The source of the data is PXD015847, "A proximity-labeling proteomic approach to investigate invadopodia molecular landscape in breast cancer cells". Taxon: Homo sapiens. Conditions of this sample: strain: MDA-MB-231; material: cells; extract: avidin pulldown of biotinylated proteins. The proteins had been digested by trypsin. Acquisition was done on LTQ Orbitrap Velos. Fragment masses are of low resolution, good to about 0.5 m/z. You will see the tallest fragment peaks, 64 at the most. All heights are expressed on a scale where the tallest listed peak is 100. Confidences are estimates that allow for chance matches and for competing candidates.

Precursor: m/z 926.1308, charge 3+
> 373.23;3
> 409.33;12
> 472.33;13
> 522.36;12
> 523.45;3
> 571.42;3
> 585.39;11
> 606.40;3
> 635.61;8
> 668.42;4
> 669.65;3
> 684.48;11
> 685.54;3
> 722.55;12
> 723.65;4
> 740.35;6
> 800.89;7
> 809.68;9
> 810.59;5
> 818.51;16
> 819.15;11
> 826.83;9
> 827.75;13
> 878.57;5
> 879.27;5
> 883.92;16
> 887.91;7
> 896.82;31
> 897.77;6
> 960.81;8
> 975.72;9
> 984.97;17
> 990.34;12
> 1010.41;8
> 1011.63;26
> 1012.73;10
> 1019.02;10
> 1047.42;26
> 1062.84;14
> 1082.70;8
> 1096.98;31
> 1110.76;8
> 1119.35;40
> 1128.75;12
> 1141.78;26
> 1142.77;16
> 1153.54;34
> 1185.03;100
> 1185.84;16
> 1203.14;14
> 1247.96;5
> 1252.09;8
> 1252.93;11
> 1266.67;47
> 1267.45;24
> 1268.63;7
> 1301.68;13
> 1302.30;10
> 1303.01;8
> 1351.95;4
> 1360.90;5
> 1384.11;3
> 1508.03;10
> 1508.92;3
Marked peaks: 373.23 b3 | 409.33 y3 | 472.33 b4 | 522.36 y4 | 523.45 y4 isotope | 571.42 b9^2 | 585.39 b5 | 635.61 y5 | 684.48 b6 | 685.54 b6 isotope | 722.55 y6 | 723.65 y6 isotope | 809.68 y7 or y15-18^2 | 826.83 b14^2 | 878.57 y8-18 | 883.92 b15^2 | 896.82 y16^2 | 975.72 b17-18^2 | 984.97 b17^2 | 1011.63 y9 | 1012.73 y9 isotope | 1019.02 b18-18^2 | 1047.42 y18^2 | 1062.84 b19-18^2 | 1096.98 y19^2 | 1119.35 b20-18^2 | 1141.78 b9 | 1142.77 b9 isotope | 1153.54 y20^2 | 1185.03 b21^2 | 1301.68 b23^2 | 1303.01 y23^2 | 1351.95 b11
Rank 1: [+57.0215]-DAEVIVDWRPLDDALDSSSILYAR (prob. 0.55) / D[+57.0215]AEVIVDWRPLDDALDSSSILYAR (prob. 0.25)
Same sequence; the site is what is uncertain.
Taxon: Homo sapiens; Measured neutral mass: 2775.371 Da